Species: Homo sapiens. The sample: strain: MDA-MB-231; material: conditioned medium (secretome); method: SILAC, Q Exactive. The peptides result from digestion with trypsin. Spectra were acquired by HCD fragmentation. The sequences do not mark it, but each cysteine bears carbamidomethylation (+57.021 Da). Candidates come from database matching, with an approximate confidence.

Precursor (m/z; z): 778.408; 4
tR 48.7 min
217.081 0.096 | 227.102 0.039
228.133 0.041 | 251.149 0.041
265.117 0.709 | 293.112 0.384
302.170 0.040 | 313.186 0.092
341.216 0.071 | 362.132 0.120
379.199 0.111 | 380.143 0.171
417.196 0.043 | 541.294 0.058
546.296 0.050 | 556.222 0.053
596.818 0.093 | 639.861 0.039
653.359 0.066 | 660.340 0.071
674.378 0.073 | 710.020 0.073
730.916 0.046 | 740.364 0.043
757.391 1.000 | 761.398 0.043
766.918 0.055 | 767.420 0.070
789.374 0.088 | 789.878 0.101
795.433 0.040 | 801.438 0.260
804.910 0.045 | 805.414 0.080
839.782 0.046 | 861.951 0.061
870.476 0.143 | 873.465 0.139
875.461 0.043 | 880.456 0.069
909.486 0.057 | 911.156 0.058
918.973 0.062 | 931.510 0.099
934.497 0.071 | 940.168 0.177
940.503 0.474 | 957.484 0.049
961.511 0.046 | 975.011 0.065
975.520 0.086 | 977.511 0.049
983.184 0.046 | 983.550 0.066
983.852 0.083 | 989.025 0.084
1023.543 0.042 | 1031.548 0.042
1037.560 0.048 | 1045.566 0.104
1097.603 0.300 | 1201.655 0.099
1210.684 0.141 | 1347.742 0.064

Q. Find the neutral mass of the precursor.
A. 3109.603 Da, from (m/z − 1.00728) × 4.

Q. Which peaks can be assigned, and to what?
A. 217.081 = internal ES, 228.133 = internal IN, 251.149 = internal LH, 265.117 = a2, 293.112 = b2, 302.170 = internal SLT, 313.186 = internal PSK, 341.216 = internal INL, 362.132 = b3-H2O, 379.199 = y6++, 380.143 = b3, 417.196 = internal SLTD, 541.294 = internal PSKLD, 546.296 = y4, 660.340 = y5, 674.378 = y11++, 710.020 = b19+++, 730.916 = y12++, 740.364 = y6-NH3, 757.391 = y6, 795.433 = y13++, 801.438 = y21+++, 839.782 = y22+++, 870.476 = y7, 873.465 = y23+++, 911.156 = y24+++, 931.510 = y16++, 940.168 = y25+++, 940.503 = y25+++ isotope, 983.184 = y26+++, 983.550 = y8, 989.025 = y17++, 1045.566 = y18++, 1097.603 = y9, 1201.655 = y21++, 1210.684 = y10, 1347.742 = y11

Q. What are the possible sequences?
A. YESLTDPSKLDSGKELHINLIPNKQDR, 99%

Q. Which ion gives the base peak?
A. The peak at m/z 757.391 comes from y6, that is, the last 6 residues (PNKQDR), charge 1+.